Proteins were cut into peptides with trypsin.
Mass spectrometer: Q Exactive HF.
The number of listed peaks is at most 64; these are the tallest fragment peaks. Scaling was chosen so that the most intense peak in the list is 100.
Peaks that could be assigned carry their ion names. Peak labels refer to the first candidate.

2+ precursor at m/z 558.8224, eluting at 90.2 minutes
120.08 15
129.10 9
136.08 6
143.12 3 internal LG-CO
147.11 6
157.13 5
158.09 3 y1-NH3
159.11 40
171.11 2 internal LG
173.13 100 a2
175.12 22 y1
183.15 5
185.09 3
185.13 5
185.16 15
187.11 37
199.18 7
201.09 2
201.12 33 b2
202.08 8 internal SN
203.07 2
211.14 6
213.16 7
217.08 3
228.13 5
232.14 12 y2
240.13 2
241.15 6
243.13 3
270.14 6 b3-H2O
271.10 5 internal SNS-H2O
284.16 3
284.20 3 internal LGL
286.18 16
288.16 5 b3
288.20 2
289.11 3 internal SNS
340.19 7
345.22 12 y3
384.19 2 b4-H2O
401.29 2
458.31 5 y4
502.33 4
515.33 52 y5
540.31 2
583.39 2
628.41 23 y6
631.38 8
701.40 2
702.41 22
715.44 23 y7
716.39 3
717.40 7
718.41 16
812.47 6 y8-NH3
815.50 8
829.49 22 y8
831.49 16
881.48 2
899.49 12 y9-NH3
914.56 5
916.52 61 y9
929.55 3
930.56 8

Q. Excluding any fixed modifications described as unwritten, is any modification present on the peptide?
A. No, none.

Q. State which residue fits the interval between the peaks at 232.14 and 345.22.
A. The two peaks differ by 113.08; this matches leucine or isoleucine (L/I), residue mass 113.08.

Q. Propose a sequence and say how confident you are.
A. SLSNSLGLLGR (firm)

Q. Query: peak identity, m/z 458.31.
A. m/z 458.31 is labelled y4, which refers to the last 4 residues (LLGR), charge 1+.

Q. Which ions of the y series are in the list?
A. y1, y2, y3, y4, y5, y6, y7, y8 and y9.